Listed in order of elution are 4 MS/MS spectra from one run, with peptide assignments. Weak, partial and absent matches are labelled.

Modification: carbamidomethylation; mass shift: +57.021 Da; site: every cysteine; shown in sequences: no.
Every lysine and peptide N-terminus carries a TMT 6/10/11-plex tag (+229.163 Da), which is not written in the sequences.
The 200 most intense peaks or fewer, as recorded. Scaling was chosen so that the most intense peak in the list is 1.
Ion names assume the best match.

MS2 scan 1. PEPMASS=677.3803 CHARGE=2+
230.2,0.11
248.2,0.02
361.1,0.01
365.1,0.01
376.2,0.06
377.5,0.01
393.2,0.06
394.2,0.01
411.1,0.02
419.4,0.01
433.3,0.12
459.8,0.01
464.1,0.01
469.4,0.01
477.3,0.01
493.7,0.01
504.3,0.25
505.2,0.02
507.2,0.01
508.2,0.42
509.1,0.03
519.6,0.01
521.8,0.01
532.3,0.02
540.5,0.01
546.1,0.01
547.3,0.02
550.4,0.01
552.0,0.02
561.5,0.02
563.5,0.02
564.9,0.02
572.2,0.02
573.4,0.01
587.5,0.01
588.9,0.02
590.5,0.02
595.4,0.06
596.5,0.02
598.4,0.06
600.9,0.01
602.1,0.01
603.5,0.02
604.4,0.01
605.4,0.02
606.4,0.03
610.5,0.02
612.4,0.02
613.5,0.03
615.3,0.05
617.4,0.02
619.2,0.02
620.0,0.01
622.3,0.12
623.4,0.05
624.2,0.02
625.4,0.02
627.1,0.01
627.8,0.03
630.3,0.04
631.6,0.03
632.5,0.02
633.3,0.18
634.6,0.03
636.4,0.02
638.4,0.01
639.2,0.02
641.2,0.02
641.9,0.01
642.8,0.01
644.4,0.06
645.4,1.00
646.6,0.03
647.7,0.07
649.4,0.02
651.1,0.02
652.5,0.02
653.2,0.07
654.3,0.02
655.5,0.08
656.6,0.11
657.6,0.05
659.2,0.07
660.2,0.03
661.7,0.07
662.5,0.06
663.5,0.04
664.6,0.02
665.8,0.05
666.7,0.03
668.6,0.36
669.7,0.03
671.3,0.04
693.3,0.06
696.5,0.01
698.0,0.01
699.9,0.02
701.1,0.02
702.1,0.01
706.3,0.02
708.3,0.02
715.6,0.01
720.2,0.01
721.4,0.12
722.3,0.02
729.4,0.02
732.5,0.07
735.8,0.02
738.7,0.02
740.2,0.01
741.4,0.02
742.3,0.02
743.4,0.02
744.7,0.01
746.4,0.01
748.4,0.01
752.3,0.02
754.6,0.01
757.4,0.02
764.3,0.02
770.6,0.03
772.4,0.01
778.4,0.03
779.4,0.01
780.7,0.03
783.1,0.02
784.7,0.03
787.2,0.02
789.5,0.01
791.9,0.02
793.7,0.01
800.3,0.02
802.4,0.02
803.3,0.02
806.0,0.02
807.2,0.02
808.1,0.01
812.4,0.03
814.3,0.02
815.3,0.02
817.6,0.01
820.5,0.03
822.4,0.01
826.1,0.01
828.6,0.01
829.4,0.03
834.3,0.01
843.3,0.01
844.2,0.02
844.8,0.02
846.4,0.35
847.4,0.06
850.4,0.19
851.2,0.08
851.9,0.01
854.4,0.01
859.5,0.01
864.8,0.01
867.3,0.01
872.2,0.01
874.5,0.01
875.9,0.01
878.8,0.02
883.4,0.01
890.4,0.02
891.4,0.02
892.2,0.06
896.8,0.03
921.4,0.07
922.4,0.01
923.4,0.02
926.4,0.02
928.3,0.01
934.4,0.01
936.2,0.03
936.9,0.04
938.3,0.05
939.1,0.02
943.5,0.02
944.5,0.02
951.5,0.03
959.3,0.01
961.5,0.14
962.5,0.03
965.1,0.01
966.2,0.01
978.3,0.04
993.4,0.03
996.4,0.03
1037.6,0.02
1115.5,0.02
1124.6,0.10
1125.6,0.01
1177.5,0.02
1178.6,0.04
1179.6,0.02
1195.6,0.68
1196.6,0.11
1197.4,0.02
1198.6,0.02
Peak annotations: y1 = 376.2; y2 = 433.3; y3 = 504.3; y4 = 633.3; y5 = 732.5; y6 = 846.4; y7 = 961.5; b1 = 393.2; b2 = 508.2; b3 = 622.3; b4 = 721.4; b5 = 850.4; b6 = 921.4; y4-18 = 615.3; y6-17 = 829.4; prec-18(2+) = 668.6; b1+i = 394.2; y3+i = 505.2; b2+i = 509.1; b3+i = 623.4; b4+i = 722.3; y6+i = 847.4; b5+i = 851.2; b6+i = 922.4; y7+i = 962.5
Best hit: YN(deam)NVEAGK, 98%

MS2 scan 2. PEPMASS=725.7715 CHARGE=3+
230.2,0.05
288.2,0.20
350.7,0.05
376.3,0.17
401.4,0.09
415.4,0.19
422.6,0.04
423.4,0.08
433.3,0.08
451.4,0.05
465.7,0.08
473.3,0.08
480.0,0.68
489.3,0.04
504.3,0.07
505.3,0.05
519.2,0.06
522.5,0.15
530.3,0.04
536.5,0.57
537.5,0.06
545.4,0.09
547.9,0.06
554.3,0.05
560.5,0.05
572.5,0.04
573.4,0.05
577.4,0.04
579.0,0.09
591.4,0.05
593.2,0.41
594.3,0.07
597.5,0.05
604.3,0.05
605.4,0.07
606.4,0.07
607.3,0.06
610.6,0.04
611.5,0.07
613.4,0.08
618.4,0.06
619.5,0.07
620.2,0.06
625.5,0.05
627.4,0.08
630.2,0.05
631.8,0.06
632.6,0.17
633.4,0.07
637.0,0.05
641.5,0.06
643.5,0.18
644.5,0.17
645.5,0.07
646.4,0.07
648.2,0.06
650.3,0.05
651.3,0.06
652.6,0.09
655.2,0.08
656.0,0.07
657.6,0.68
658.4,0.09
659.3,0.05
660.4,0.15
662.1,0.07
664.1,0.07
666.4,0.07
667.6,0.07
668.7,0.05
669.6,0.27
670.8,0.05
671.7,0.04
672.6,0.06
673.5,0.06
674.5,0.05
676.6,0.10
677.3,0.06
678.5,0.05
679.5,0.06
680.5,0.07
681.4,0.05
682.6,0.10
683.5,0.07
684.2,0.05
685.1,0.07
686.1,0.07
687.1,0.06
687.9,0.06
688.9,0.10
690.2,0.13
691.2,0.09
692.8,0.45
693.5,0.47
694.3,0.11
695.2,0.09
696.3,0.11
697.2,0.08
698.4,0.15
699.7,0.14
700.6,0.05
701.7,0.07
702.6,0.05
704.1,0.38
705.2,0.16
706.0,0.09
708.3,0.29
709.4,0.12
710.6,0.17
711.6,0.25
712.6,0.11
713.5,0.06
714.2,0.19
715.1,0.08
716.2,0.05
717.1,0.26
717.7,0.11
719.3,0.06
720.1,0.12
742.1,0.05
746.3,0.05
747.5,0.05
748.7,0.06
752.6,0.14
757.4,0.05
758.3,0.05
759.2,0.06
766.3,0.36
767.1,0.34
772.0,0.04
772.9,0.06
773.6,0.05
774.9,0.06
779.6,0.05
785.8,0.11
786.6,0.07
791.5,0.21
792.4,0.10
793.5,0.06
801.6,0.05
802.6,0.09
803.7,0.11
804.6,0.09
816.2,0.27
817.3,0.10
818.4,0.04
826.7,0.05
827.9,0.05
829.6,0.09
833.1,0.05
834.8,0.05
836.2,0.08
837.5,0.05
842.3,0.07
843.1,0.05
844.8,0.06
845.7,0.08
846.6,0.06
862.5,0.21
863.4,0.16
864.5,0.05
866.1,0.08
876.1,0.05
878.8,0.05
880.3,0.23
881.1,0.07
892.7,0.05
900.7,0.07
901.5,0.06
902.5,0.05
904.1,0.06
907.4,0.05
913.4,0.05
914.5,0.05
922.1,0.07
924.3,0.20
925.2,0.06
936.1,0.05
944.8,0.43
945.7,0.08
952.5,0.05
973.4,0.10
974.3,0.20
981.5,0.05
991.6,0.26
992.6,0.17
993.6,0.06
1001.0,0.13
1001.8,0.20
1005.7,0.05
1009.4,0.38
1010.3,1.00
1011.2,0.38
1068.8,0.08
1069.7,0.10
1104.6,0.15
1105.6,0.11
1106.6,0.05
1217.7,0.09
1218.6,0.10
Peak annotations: y2 = 288.2; y4 = 545.4; y6 = 791.5; y7 = 862.5; y8 = 991.6; y9 = 1104.6; y10 = 1217.7; y13(2+) = 924.3; b3 = 829.6; b3(2+) = 415.4; b4(2+) = 480.0; b5(2+) = 536.5; b6(2+) = 593.2; b7(2+) = 657.6; b8(2+) = 692.8; b9(2+) = 766.3; b10(2+) = 816.2; b11(2+) = 880.3; b12(2+) = 944.8; b2-17 = 669.6; y6+i = 792.4; y8+i = 992.6; y9+i = 1105.6
Best hit: VKE(me)EIIEAFVQELR, 85%; else VKEE(me)IIEAFVQELR, 5%
These differ only in where the modification sits.

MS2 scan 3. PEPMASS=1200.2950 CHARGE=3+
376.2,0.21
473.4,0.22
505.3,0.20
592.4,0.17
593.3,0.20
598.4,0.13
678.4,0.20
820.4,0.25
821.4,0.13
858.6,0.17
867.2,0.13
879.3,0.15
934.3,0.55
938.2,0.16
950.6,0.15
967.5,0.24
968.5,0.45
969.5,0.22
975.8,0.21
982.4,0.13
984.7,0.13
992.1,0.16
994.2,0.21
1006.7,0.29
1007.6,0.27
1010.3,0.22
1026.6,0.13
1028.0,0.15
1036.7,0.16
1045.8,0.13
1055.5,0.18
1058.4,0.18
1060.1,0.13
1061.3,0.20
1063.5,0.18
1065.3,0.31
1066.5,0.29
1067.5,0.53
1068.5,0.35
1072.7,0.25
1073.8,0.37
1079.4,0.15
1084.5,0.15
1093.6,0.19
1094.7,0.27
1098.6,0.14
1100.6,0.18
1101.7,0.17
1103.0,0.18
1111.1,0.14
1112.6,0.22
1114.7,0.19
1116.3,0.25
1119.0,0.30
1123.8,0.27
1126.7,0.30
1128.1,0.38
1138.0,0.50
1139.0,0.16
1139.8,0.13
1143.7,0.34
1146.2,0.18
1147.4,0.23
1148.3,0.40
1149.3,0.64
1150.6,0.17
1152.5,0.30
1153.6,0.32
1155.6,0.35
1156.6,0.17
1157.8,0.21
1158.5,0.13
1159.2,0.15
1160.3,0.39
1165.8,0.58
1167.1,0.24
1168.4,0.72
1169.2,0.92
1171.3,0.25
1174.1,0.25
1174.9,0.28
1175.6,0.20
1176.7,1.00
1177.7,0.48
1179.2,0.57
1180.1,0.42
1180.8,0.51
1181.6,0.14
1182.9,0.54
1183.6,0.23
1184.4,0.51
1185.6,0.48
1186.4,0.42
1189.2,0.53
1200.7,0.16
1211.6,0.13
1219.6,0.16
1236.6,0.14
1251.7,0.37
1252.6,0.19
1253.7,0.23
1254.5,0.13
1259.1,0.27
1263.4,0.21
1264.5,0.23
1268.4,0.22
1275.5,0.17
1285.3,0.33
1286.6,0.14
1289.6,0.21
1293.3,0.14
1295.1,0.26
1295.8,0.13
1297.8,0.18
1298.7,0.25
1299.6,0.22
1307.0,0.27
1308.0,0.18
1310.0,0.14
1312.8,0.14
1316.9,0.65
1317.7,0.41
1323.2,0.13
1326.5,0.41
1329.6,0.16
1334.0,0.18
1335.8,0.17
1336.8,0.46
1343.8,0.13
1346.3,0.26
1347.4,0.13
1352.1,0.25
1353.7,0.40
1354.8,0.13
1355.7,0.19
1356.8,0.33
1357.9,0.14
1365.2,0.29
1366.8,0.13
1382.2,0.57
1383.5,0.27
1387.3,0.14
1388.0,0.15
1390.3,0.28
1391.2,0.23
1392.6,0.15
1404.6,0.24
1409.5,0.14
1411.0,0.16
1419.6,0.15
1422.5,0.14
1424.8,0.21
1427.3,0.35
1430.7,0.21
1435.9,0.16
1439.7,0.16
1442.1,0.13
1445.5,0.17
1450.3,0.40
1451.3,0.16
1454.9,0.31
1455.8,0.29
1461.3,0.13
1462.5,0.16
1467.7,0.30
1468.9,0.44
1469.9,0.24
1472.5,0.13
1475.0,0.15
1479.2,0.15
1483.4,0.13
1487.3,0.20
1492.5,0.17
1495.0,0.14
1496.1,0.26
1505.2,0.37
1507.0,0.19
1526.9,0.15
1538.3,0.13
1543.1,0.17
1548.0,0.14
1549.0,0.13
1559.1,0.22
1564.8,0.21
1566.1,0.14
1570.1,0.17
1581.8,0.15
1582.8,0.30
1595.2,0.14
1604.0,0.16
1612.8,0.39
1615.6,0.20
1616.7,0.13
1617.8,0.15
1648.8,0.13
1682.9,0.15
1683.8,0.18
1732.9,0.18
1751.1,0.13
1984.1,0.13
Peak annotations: y1 = 376.2; y2 = 505.3; y3 = 592.4; y5 = 820.4; y6 = 967.5; y9 = 1251.7; b3 = 678.4; b6 = 1006.7; b7 = 1093.6; b11 = 1467.7; b15(2+) = 934.3; b18(2+) = 1123.8; b19(2+) = 1174.1; y5+i = 821.4; y9+i = 1252.6
Best hit: YWVNTLSSSSLLTNADYTTGQVFDLSEK with an M+1 precursor, 70%; else YWVNTLSSSSLLTN(deam)ADYTTGQVFDLSEK, 5%; else YWVNTLSSSSLLTNADYTTGQ(deam)VFDLSEK, 5%

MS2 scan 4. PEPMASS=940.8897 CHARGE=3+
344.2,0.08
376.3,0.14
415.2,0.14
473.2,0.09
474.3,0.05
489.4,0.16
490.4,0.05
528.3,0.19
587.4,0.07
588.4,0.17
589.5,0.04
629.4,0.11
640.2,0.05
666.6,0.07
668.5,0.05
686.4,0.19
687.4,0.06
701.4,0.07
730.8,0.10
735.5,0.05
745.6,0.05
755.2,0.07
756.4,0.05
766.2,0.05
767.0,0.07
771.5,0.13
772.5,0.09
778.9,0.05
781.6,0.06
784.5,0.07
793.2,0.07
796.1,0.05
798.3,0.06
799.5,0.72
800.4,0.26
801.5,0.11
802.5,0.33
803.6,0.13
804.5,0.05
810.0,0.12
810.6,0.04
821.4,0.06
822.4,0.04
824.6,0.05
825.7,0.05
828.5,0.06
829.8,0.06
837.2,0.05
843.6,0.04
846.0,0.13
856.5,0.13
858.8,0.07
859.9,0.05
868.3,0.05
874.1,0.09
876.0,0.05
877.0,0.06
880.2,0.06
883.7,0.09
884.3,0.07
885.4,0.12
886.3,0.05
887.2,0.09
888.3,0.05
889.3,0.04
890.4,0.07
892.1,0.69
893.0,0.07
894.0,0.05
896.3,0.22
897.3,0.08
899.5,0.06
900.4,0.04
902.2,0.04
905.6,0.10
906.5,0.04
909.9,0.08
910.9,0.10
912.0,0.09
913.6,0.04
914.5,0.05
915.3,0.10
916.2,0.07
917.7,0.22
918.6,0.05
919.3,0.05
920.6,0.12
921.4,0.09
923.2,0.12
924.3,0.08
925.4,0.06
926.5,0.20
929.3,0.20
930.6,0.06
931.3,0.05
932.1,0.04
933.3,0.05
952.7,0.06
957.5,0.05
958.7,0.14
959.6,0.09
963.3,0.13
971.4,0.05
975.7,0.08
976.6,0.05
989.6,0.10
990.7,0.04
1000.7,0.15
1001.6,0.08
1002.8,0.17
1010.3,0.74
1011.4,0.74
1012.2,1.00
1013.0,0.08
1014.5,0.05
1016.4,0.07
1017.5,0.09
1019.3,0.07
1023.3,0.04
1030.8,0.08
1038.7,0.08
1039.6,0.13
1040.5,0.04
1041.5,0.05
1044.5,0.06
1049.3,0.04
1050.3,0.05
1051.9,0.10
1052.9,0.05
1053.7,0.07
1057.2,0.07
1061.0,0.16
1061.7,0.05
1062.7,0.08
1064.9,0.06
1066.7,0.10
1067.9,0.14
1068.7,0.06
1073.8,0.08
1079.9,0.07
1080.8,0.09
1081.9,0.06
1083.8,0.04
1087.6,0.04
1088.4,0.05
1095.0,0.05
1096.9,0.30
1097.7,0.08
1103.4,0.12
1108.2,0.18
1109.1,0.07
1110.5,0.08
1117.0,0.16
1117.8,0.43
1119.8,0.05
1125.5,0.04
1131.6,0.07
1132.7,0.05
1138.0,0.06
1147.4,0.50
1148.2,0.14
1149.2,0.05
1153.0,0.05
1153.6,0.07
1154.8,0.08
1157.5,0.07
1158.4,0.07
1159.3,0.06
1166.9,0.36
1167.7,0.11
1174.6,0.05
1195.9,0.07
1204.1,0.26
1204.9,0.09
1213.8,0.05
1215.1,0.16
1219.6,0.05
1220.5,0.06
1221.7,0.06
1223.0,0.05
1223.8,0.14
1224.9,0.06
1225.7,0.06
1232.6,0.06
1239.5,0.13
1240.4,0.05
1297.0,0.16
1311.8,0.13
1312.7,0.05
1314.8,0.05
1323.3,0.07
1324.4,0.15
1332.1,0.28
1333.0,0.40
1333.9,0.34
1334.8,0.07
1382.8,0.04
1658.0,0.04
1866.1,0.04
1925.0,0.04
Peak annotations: none
Best hit: no peptide assigned

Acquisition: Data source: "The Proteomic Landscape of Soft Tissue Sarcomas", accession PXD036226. Species: Homo sapiens. Sample details: material: formalin-fixed paraffin-embedded tumour tissue; clinical group: soft tissue sarcoma; mixed: 10 sarcoma patient samples plus pooled reference; fraction: high-pH fraction 04. Proteins were subjected to digestion with trypsin. Data were collected with CID fragmentation on Orbitrap Fusion Lumos. Fragment masses are of low resolution, good to about 0.5 m/z.